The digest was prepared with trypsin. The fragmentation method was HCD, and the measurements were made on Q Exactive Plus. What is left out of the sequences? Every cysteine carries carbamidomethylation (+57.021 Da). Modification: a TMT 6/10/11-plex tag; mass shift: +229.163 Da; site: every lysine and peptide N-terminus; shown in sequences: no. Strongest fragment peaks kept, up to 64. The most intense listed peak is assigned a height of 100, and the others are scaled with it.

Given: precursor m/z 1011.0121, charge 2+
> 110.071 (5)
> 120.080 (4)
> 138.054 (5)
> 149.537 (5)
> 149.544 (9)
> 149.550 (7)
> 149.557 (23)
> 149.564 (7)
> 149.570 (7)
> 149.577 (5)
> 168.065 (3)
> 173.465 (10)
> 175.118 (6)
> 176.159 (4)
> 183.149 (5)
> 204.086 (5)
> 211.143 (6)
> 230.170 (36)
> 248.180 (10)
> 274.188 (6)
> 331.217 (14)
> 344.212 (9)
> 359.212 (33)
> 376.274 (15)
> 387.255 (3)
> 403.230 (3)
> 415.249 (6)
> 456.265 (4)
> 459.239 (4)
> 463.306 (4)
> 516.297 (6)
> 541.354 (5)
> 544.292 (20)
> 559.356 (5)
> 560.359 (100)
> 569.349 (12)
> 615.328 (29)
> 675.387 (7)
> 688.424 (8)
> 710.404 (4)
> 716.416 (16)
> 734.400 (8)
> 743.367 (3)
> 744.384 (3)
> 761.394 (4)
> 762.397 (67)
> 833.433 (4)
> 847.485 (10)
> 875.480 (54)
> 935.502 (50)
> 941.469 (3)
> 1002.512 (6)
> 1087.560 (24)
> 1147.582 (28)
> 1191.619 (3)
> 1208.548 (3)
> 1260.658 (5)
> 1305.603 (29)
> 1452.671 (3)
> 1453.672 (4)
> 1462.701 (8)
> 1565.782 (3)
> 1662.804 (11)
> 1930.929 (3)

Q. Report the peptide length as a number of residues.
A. Its length is 17 residues.

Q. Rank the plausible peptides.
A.
1. EPLFPSGSFSGGPEEVR, 0.99

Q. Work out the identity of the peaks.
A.
120.08 → imm F
175.12 → y1
230.17 → intact tag
274.19 → y2
331.22 → a1
359.21 → b1
403.23 → y3
456.27 → b2
541.35 → a3
569.35 → b3
688.42 → a4
716.42 → b4
743.37 → y7
1191.62 → b9
1208.55 → y12
1305.60 → y13
1452.67 → y14
1453.67 → y14 13C
1662.80 → y16
Looks chimeric with: NAEAFIPDPYDPSK, charge 2, m/z 1011.53; its peaks: y1 376.27, b2 415.25, y2 463.31, b3 544.29, y3 560.36, b4 615.33, y4 675.39, b5 762.40, b6 875.48, y6 935.50, b8 1087.56, y8 1147.58, y9 1260.66, b11 1462.70